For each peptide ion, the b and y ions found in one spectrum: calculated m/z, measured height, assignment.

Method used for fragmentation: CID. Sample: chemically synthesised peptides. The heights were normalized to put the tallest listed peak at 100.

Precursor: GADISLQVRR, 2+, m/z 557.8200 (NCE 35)
175.1190 5 y1+
244.0928 4 b3+
331.2201 2 y2+
357.1768 1 b4+
379.7352 4 y6++
430.2885 1 y3+
436.2773 100 y7++
444.2089 2 b5+
493.7907 7 y8++
671.4311 1 y5+
758.4631 3 y6+
940.5211 14 b9+

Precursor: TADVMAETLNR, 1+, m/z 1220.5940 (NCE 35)
503.2936 9 y4+
703.3734 1 y6+
819.3553 1 b8+
834.4138 3 y7+
933.4822 100 y8+
1048.5092 9 y9+
1119.5463 2 y10+

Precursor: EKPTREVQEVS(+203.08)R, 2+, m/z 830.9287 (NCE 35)
465.2303 2 y2+
564.2988 6 y3+
612.3464 2 b5+
693.3414 2 y4+
702.3599 11 y10++
741.3890 2 b6+
766.4073 100 y11++
920.4683 4 y6+
968.5160 2 b8+
1049.5110 4 y7+
1097.5586 9 b9+
1196.6270 2 b10+
1486.7384 2 b11+

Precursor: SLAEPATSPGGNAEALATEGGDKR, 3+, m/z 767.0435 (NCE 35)
272.1605 3 b3+
303.2139 3 y2+
401.2031 12 b4+
670.3406 3 b7+
694.8419 3 y14++
757.3727 3 b8+
771.8790 6 y16++
815.3950 18 y17++
865.9188 12 y18++
901.4374 6 y19++
949.9637 100 y20++
1014.4850 6 y21++
1050.0037 8 y22++

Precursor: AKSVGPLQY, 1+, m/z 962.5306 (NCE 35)
310.1397 12 y2+
386.2398 2 b4+
423.2238 4 y3+
443.2613 4 b5+
520.2766 51 y4+
540.3140 1 b6+
577.2980 98 y5+
653.3981 29 b7+
676.3665 49 y6+
763.3985 80 y7+
781.4567 100 b8+
891.4935 7 y8+

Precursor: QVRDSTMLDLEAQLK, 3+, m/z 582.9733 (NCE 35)
228.1343 1 b2+
260.1969 12 y2+
344.1747 2 b6++
351.2133 7 y6++
384.2354 2 b3+
388.2554 17 y3+
408.7267 11 y7++
409.6949 25 b7++
459.2926 63 y4+
465.2687 40 y8++
466.2369 44 b8++
499.2623 1 b4+
523.7504 100 b9++
530.7890 19 y9++
588.3351 21 y5+
624.8289 1 y11++
644.8137 64 b11++
680.3323 22 b12++
682.3423 2 y12++
687.3420 13 b6+
701.4192 47 y6+
744.3616 26 b13++
760.3929 5 y13++
800.9036 69 b14++
809.9271 3 y14++
816.4462 85 y7+
818.3825 39 b7+
929.5302 20 y8+
931.4666 10 b8+
1046.4935 10 b9+
1060.5707 3 y9+

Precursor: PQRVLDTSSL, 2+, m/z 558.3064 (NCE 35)
219.1339 38 y2+
226.1186 9 b2+
297.6897 4 b5++
306.1660 11 y3+
355.2032 20 b6++
382.2197 23 b3+
405.7271 25 b7++
407.2137 20 y4+
445.7507 4 y8++
449.2431 40 b8++
481.2881 23 b4+
492.7591 85 b9++
509.7800 2 y9++
522.2406 27 y5+
594.3722 81 b5+
635.3246 9 y6+
709.3992 100 b6+
734.3931 7 y7+
810.4468 48 b7+
890.4942 16 y8+
897.4789 58 b8+
984.5109 15 b9+
1018.5527 5 y9+

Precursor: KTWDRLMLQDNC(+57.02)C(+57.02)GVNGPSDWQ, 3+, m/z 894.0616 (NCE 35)
333.1557 4 y2+
400.7243 2 b6++
416.2292 1 b3+
448.1827 1 y3+
466.2446 9 b7++
522.7866 8 b8++
531.2562 3 b4+
535.2147 2 y4+
586.8159 17 b9++
632.2675 9 y5+
644.3293 14 b10++
687.3573 3 b5+
689.2889 16 y6+
701.3508 6 b11++
781.3661 8 b12++
800.4413 9 b6+
803.3318 24 y7+
861.3815 20 b13++
902.4003 3 y8+
931.4818 15 b7+
939.4264 69 b15++
959.4218 4 y9+
996.4479 51 b16++
1024.9586 22 b17++
1044.5659 3 b8+
1073.4850 4 b18++
1075.4642 4 y18++
1117.0010 6 b19++
1119.4524 5 y10+
1132.9777 5 y19++
1172.6245 2 b9+
1174.5144 54 b20++
1226.0173 7 y20++
1267.5541 100 b21++
1276.5413 6 y21++
1279.4830 1 y11+
1287.6514 1 b10+
1393.5260 4 y12+
1508.5529 3 y13+
1636.6115 2 y14+
1749.6956 2 y15+

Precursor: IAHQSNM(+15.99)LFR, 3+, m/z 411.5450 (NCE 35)
175.1190 9 y1+
185.1284 8 b2+
218.1394 2 y3++
225.6266 2 b4++
269.1426 1 b5++
291.6570 23 y4++
322.1874 65 y2+
326.1641 14 b6++
348.6785 7 y5++
392.1945 40 y6++
399.6818 100 b7++
435.2714 73 y3+
450.2459 7 b4+
456.2238 17 y7++
524.7533 16 y8++
529.7581 6 b9++
537.2780 7 b5+
560.2719 38 y9++
582.3068 25 y4+
651.3209 9 b6+
783.3818 1 y6+
798.3563 4 b7+
911.4404 1 y7+

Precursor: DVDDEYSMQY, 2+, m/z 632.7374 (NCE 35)
182.0812 9 y1+
215.1026 2 b2+
310.1397 14 y2+
330.1296 3 b3+
445.1565 3 b4+
528.2123 100 y4+
574.1991 12 b5+
691.2756 12 y5+
737.2625 35 b6+
824.2945 5 b7+
935.3452 17 y7+
955.3350 12 b8+
1050.3721 3 y8+
1083.3936 32 b9+

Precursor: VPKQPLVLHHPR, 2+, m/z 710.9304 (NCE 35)
272.1717 6 y2+
325.2234 9 b3+
409.2306 14 y3+
436.2667 5 y7++
453.2820 22 b4+
484.7931 4 y8++
546.2896 9 y4+
548.8223 4 y9++
612.8698 39 y10++
659.3736 15 y5+
661.3962 37 y11++
663.4188 4 b6+
758.4420 5 y6+
762.4872 6 b7+
871.5261 3 y7+
875.5713 5 b8+
968.5789 100 y8+
1012.6302 9 b9+
1096.6375 20 y9+
1149.6891 10 b10+
1224.7324 5 y10+
1246.7419 2 b11+

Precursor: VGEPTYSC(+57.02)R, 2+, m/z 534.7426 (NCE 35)
157.0972 5 b2+
286.1397 23 b3+
335.1496 4 y2+
343.6500 2 y5++
383.1925 5 b4+
392.1763 51 y6++
422.1816 18 y3+
456.6976 9 y7++
484.2402 3 b5+
485.2084 2 y8++
585.2449 10 y4+
647.3035 7 b6+
686.2927 7 y5+
783.3454 100 y6+
894.3662 2 b8+
912.3880 2 y7+
969.4095 5 y8+

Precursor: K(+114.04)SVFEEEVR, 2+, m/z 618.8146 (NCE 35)
175.1190 2 y1+
274.1874 28 y2+
330.1772 17 b2+
331.1612 2 y5++
403.2299 12 y3+
404.6954 1 y6++
429.2456 40 b3+
531.7587 1 b8++
532.2725 29 y4+
576.3140 17 b4+
661.3151 39 y5+
705.3566 13 b5+
808.3835 100 y6+
834.3992 8 b6+
907.4520 76 y7+
963.4418 21 b7+
994.4840 20 y8+
1062.5103 10 b8+

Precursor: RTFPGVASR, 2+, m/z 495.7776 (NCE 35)
175.1190 44 y1+
245.1426 23 y5++
258.1561 7 b2+
262.1510 5 y2+
293.6690 7 y6++
329.6872 5 b6++
333.1881 9 y3+
365.2057 3 b7++
367.2032 6 y7++
405.2245 35 b3+
408.7218 5 b8++
417.7271 1 y8++
432.2565 4 y4+
489.2780 14 y5+
502.2773 2 b4+
559.2987 20 b5+
586.3307 77 y6+
658.3671 66 b6+
729.4042 60 b7+
733.3992 55 y7+
816.4363 73 b8+
834.4468 100 y8+